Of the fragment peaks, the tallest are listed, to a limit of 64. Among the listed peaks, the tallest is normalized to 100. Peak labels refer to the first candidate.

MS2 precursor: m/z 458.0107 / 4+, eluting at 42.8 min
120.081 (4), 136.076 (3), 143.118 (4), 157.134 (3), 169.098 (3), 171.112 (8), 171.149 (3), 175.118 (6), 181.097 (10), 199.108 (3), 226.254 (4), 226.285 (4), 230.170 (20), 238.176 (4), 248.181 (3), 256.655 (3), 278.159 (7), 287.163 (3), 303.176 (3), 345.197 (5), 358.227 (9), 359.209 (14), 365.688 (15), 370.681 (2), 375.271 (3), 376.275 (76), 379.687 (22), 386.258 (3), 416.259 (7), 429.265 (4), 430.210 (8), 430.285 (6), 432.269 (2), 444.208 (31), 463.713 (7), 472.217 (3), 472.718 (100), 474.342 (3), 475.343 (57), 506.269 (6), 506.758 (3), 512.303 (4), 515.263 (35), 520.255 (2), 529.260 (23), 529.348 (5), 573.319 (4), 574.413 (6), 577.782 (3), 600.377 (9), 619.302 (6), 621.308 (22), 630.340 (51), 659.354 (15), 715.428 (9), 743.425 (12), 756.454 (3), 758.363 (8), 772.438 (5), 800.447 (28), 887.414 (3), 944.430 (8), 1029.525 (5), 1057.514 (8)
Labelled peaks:
y1 +K[TMT6plex]	376.275
y2 +V	475.343
y2^2	238.176
y3 +V	574.413
b3 +[TMT6plex]-FED	621.308
b4 +H	758.363
b4^2	379.687
b5 +E	887.414
b5^2	444.208
b6 +G	944.430
b6^2	472.718
b7 +L	1057.514
b7^2	529.260
b8^2 +P	577.782
b4-H2O^2	370.681
b6-H2O^2	463.713
b7-H2O^2	520.255
b9-H2O^2	619.302
a7	1029.525
internal-GL-CO	143.118
internal-GL	171.112
internal-PT-H2O	181.097
internal-PT	199.108
imm F	120.081
cleaved tag	230.170
Ranking:
1. [TMT6plex]-FEDHEGLPTVVK[TMT6plex] [99%]
PTMs: a TMT 6/10/11-plex tag on the N-terminus and a TMT 6/10/11-plex tag on K12
Elemental formula: C78[13C]8H135N17[15N]2O24
Calculated mass: 1828.0136 Da
Precursor mass error: +0.0 ppm
Backbone bonds with an ion: 9 of 11
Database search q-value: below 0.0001
Observed mass: 1828.014 Da
Order taken from the database: F1-D3

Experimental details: The sample was obtained from Homo sapiens. Experimental condition: strain: SaOS-2; material: osteosarcoma cells; tmt mix: MST4 overexpression and empty vector control, three replicates each. The sample was digested using trypsin. MS instrument: Orbitrap Fusion | fragmentation: HCD.